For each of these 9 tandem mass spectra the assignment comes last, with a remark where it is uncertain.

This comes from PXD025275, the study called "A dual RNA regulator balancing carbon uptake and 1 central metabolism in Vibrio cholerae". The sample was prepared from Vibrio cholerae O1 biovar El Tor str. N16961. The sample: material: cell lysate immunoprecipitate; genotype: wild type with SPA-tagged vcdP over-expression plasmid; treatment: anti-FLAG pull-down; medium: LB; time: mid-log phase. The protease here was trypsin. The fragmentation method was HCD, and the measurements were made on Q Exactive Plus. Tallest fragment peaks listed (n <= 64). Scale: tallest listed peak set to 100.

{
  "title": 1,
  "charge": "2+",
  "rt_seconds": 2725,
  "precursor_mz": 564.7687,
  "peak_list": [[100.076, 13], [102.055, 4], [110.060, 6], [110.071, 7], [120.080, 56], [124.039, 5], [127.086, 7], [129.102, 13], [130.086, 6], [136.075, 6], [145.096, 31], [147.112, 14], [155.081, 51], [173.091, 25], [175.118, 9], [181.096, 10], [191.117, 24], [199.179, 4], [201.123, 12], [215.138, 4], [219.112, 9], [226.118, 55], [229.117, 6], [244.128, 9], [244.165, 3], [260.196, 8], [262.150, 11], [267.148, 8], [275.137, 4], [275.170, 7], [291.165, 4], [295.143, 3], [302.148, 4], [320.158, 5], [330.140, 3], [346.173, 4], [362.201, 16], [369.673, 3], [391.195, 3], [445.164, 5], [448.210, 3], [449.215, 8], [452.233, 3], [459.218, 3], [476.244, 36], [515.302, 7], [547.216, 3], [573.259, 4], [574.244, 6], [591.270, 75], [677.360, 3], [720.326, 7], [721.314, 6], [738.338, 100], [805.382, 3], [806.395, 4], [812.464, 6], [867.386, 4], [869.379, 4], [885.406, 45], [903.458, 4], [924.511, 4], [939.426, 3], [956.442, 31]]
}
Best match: ATAFFN(+0.98)NSGAK
Confidence: highly likely
Peak assignments:
y1: 147.112
y3: 275.170
y4: 362.201
y5: 476.244
y6: 591.270
y7: 738.338
y7(2+): 369.673
y8: 885.406
y9: 956.442
b2: 173.091
b3: 244.128
b4: 391.195
y1-H2O: 129.102
y1-NH3: 130.086
y2-NH3: 201.123
y5-NH3: 459.218
y6-H2O: 573.259
y6-NH3: 574.244
y7-H2O: 720.326
y7-NH3: 721.314
b2-H2O: 155.081
b3-H2O: 226.118
a2: 145.096
internal-AF-CO: 191.117
internal-AF: 219.112
internal-FF-CO: 267.148
internal-FF: 295.143
internal-TAF-H2O: 302.148
internal-TAF: 320.158
internal-NSGA: 330.140
immonium F: 120.080

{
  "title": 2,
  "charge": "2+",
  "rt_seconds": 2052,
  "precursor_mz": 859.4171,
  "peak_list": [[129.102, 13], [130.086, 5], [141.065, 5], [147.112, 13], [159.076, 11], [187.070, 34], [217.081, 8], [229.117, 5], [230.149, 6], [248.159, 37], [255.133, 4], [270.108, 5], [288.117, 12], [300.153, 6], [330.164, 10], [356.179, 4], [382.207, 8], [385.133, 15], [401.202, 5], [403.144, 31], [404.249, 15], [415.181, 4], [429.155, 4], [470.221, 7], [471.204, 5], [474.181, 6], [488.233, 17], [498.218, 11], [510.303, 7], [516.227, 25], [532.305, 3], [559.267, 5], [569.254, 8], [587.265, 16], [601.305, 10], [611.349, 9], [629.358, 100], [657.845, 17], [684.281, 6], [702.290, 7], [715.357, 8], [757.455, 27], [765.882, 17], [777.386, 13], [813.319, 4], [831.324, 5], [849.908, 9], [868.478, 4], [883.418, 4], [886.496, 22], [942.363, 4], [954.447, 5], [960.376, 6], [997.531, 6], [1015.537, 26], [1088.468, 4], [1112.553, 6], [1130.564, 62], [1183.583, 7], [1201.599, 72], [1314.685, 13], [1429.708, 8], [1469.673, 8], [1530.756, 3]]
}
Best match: GETDLADEEKPQGVTK at M+1
Confidence: almost certain
Peak assignments:
y1: 147.112
y2: 248.159
y4: 404.249
y5: 532.305
y6: 629.358
y7: 757.455
y8: 886.496
y9: 1015.537
y10: 1130.564
y11: 1201.599
y11(2+): 601.305
y12: 1314.685
y12(2+): 657.845
y13: 1429.708
y13(2+): 715.357
y14: 1530.756
y14(2+): 765.882
b2: 187.070
b3: 288.117
b4: 403.144
b5: 516.227
b6: 587.265
b7: 702.290
b8: 831.324
b9: 960.376
b10: 1088.468
b14: 1469.673
y1-H2O: 129.102
y1-NH3: 130.086
y2-H2O: 230.149
y6-H2O: 611.349
y8-H2O: 868.478
y9-H2O: 997.531
y10-H2O: 1112.553
y11-H2O: 1183.583
b3-H2O: 270.108
b4-H2O: 385.133
b5-H2O: 498.218
b6-H2O: 569.254
b7-H2O: 684.281
b8-H2O: 813.319
b9-H2O: 942.363
a2: 159.076
a5: 488.233
a6: 559.267
p-H2O(2+): 849.908
internal-TD: 217.081
internal-DL: 229.117
internal-DLA: 300.153
internal-TDL: 330.164
internal-PQGV: 382.207
internal-TDLA: 401.202
internal-DLAD: 415.181

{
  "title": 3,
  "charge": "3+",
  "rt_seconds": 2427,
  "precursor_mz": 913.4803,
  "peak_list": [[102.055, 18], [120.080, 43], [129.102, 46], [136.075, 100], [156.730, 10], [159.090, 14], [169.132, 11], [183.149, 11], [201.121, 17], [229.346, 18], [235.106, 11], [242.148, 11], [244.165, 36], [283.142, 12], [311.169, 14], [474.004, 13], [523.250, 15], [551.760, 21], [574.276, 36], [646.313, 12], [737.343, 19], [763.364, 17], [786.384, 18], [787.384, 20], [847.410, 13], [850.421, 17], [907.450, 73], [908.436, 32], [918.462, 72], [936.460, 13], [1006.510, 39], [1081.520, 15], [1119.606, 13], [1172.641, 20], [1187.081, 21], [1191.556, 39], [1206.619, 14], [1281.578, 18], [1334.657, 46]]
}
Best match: M(+15.99)SSTQVIAGATGAVLGASLVGLYSENPK at M+1
Confidence: highly likely
Peak assignments:
y2: 244.165
y5: 574.276
y6: 737.343
y7: 850.421
y8: 907.450
y9: 1006.510
y10: 1119.606
y11: 1206.619
b7: 763.364
b13: 1191.556
y1-H2O: 129.102
internal-SL: 201.121
internal-IAG: 242.148
immonium E: 102.055
immonium Y: 136.075

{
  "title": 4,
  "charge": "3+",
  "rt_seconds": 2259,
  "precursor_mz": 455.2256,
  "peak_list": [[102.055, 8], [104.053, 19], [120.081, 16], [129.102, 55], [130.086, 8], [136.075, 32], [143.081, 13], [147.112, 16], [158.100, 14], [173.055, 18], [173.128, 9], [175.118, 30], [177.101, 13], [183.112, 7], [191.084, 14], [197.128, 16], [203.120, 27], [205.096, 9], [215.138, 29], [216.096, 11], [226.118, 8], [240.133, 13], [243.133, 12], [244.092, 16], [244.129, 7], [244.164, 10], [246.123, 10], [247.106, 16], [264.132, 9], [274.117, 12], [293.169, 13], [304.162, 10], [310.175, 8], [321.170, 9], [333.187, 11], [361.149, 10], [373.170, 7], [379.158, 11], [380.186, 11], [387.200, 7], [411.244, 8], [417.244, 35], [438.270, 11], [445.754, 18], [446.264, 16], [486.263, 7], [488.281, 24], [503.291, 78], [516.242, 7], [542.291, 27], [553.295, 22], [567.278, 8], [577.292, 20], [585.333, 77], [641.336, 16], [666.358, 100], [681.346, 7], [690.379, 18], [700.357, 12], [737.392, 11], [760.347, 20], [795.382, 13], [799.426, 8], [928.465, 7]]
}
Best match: MVGFEEKPSNPK at M+1
Confidence: more likely than not
Peak assignments:
y1: 147.112
y2: 244.164
y5: 542.291
y7: 799.426
y8: 928.465
y1-H2O: 129.102
y1-NH3: 130.086
a2: 203.120
immonium E: 102.055
immonium M: 104.053
immonium F: 120.081

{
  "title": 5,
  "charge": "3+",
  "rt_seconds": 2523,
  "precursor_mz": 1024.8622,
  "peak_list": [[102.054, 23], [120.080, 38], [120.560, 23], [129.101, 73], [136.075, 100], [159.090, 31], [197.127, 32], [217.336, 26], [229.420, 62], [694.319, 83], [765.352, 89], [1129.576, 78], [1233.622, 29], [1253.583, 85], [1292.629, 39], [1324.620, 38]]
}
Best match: KGLPFDATGELYLTQLANFNLAGNFNSR at M+1
Confidence: about even
Peak assignments:
y6: 694.319
y7: 765.352
y11: 1253.583
y12: 1324.620
b11: 1129.576
b12: 1292.629
immonium E: 102.054
immonium F: 120.080
immonium Y: 136.075

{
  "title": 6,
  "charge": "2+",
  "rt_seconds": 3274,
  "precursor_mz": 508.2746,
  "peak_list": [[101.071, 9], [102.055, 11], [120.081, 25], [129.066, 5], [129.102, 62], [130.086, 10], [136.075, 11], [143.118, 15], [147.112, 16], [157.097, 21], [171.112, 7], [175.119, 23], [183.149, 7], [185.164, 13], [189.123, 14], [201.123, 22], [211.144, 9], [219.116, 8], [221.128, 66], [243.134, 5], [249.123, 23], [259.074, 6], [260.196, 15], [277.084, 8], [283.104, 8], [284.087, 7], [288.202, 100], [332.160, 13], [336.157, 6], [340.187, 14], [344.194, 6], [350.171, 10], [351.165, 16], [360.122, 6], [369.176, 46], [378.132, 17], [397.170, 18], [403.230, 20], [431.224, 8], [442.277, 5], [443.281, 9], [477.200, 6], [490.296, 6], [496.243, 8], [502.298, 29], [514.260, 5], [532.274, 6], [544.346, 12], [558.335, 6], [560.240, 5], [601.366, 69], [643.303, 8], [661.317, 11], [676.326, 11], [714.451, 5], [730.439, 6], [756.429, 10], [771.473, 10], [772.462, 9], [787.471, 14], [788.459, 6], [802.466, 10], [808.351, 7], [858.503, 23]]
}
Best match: EN(+0.98)GIVVDIR
Confidence: almost certain
Peak assignments:
y1: 175.119
y2: 288.202
y3: 403.230
y4: 502.298
y5: 601.366
y6: 714.451
y7: 771.473
b3-H2O: 284.087
b4-H2O: 397.170
b5-H2O: 496.243
a1: 102.055

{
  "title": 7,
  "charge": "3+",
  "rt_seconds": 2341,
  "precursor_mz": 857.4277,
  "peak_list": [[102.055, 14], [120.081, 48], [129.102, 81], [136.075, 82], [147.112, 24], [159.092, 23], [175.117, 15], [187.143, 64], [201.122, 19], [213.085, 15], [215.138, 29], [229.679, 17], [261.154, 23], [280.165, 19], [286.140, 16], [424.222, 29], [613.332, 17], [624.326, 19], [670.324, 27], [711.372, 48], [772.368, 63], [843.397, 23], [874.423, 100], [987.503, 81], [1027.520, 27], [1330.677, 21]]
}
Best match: TLLDESPSIAPN(+0.98)GGMVIYSSIYNK
Confidence: highly likely
Peak assignments:
y1: 147.112
y2: 261.154
y3: 424.222
y5: 624.326
y6: 711.372
y7: 874.423
y8: 987.503
y14(2+): 772.368
b2: 215.138
b8: 843.397
b10: 1027.520
y1-H2O: 129.102
a2: 187.143
internal-SI: 201.122
internal-PN(+0.98): 213.085
immonium E: 102.055
immonium Y: 136.075

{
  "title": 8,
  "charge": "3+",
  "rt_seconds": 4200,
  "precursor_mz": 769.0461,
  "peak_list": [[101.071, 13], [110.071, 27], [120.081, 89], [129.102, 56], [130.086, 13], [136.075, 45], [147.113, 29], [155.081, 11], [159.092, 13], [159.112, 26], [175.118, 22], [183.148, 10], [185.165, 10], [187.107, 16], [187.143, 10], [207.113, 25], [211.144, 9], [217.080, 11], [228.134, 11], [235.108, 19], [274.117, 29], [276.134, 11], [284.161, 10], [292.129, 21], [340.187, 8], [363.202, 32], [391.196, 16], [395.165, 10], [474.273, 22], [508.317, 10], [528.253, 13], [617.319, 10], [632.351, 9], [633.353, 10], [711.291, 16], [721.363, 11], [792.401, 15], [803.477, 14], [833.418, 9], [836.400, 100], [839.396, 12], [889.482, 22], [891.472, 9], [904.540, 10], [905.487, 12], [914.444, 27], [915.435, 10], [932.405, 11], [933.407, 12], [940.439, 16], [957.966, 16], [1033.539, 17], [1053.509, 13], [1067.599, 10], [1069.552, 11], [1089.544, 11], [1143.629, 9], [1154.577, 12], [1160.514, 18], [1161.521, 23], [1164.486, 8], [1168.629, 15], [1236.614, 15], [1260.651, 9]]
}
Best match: HGYAVSTSEIDPGVSGISAPVMK at M+3
Confidence: more likely than not
Peak assignments:
y1: 147.113
y4: 474.273
y6: 632.351
y9: 889.482
b5: 528.253
b9: 932.405
b11: 1160.514
y1-H2O: 129.102
y1-NH3: 130.086
immonium H: 110.071
immonium Y: 136.075
y6 iso1: 633.353
b9 iso1: 933.407
b11 iso1: 1161.521

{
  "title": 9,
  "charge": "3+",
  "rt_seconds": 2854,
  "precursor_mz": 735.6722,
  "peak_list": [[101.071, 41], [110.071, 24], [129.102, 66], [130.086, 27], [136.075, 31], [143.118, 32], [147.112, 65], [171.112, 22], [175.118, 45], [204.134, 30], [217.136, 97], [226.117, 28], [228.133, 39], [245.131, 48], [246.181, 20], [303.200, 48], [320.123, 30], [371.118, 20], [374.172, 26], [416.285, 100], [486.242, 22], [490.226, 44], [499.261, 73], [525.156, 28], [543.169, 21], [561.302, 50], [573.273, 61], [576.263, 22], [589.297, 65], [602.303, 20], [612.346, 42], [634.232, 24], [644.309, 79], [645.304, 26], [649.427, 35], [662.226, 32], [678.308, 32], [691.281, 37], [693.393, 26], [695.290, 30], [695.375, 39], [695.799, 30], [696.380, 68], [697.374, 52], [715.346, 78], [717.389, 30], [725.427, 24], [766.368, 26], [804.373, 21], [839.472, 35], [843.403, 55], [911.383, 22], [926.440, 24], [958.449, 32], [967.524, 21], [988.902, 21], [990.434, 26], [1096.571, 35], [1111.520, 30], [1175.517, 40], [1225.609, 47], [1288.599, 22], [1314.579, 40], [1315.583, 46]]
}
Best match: N(+0.98)GTDGNLATAINAM(+15.99)QAASSSHR at M+1
Confidence: highly likely
Peak assignments:
y1: 175.118
y4: 486.242
y5: 573.273
y6: 644.309
y7: 715.346
y8: 843.403
y9: 990.434
y11: 1175.517
y12: 1288.599
y15(2+): 766.368
y9-CH4SO: 926.440
y11-CH4SO: 1111.520
b4-H2O: 371.118
b6-NH3: 543.169
immonium Q: 101.071
immonium H: 110.071